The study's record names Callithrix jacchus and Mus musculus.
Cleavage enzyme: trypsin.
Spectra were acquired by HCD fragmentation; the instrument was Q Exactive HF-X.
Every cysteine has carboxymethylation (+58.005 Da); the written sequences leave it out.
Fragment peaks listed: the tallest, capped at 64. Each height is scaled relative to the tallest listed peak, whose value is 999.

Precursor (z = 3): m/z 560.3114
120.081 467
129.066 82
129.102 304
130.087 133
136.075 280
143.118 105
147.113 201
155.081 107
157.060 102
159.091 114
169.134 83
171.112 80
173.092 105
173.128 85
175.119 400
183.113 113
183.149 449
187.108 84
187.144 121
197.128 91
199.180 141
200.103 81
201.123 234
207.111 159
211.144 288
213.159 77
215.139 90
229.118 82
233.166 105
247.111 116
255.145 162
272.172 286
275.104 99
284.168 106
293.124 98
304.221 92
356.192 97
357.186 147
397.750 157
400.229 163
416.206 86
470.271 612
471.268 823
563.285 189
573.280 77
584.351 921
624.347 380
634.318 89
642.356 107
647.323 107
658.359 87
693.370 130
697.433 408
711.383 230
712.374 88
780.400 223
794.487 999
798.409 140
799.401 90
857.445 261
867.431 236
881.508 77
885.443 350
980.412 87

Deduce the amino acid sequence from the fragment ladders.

The neutral mass of the precursor (m/z 560.3114, 3+) is 1677.912 Da.

Beginning at water plus a proton (19.018), read the y ions from the C-terminus:
y1 175.119: +156.101 = R
y2 272.172: +97.053 = P
y3 400.229: +128.057 = Q
y4 471.268: +71.039 = A
y5 584.351: +113.083 = L/I
y6 697.433: +113.082 = L/I
y7 794.487: +97.054 = P
Last y ion to whole peptide (MH+): 884.43 = a gap, not read here

b ions read from the N-terminal end; the starting point is a proton (1.007):
b ion 357.186: +356.179 = a gap, not read here
b ion 470.271: +113.085 = L/I
b ion 624.347: +154.076 = a gap, perhaps G + P
b ion 711.383: +87.036 = S
b ion 798.409: +87.026 = S
b ion 885.443: +87.034 = S

From these steps alone: <356.179>L<154.076>SSSPLLAQPR. L = Leu or Ile.

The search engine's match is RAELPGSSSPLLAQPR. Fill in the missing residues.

- RAE: calculated 356.181, observed 356.179
- PG: calculated 154.074, observed 154.076
The whole peptide comes to 1677.916 Da, against 1677.912 measured.

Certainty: near certain
Peak labels:
y1	175.119
y2	272.172
y3	400.229
y4	471.268
y5	584.351
y6	697.433
y7	794.487
y7²⁺	397.750
b3	357.186
b4	470.271
b5²⁺	284.168
b6	624.347
b7	711.383
b7²⁺	356.192
b8	798.409
b9	885.443
y2-NH3	255.145
b7-H2O	693.370
b8-H2O	780.400
b9-H2O	867.431
a9	857.445
int PG	155.081
int LP-CO	183.149
int AQ	200.103
int LP	211.144